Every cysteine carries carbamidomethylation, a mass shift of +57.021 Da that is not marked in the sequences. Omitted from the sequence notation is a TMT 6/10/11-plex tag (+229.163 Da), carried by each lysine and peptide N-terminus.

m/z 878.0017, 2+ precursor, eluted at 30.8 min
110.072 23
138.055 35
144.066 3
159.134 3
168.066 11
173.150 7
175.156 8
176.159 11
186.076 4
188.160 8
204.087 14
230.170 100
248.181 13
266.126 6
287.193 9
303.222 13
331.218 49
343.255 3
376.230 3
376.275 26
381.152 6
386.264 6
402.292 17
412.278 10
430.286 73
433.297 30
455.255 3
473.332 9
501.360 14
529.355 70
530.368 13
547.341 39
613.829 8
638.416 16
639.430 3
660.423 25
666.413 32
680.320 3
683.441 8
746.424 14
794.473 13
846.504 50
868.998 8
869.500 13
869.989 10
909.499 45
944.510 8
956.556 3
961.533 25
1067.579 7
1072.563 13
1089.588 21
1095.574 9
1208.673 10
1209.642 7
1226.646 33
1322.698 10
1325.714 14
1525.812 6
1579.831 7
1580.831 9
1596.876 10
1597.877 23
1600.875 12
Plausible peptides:
#1 TVVHQDWLNGK (very strong)
Modifications: only the fixed ones
Elemental formula: C74[13C]8H129N19[15N]2O21
Mass error: +0.4 ppm
Explained intensity: 75%
Protein match: Immunoglobulin heavy constant gamma 2 (IGHG2, P01859)
Location: 186-196
Neutral mass: 1753.989 Da
Cleavage: one end was not made by the enzyme
Order not fixed by the main ion series: none
Identified fragments:
110.072 23 imm H
138.055 35 none
144.066 3 none
159.134 3 none
168.066 11 none
173.150 7 none
175.156 8 none
176.159 11 none
186.076 4 none
188.160 8 none
204.087 14 none
230.170 100 cleaved tag
248.181 13 none
266.126 6 int(HQ)
287.193 9 none
303.222 13 a1
331.218 49 b1
343.255 3 none
376.230 3 none
376.275 26 y1
381.152 6 int(HQD)
386.264 6 none
402.292 17 a2
412.278 10 b2-H2O
430.286 73 b2
433.297 30 y2
455.255 3 b6^2+
473.332 9 none
501.360 14 a3
529.355 70 b3
530.368 13 none
547.341 39 y3
613.829 8 y8^2+
638.416 16 a4
639.430 3 none
660.423 25 y4
666.413 32 b4
680.320 3 none
683.441 8 none
746.424 14 none
794.473 13 b5
846.504 50 y5
868.998 8 parent-H2O^2+
869.500 13 parent-H2O^2+ isotope
869.989 10 none
909.499 45 b6
944.510 8 y6-NH3
956.556 3 none
961.533 25 y6
1067.579 7 a7
1072.563 13 y7-NH3
1089.588 21 y7
1095.574 9 b7
1208.673 10 b8
1209.642 7 none
1226.646 33 y8
1322.698 10 b9
1325.714 14 y9
1525.812 6 none
1579.831 7 none
1580.831 9 none
1596.876 10 none
1597.877 23 none
1600.875 12 none

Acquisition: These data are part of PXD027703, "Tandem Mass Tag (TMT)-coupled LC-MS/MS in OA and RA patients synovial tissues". Organism: Homo sapiens. Sample conditions: run type: fraction series; material: synovial tissue; mixed groups: rheumatoid arthritis pools and osteoarthritis pools; extract: high pH reversed-phase peptide fraction. Cleaved with trypsin. Acquisition: HCD on Q Exactive.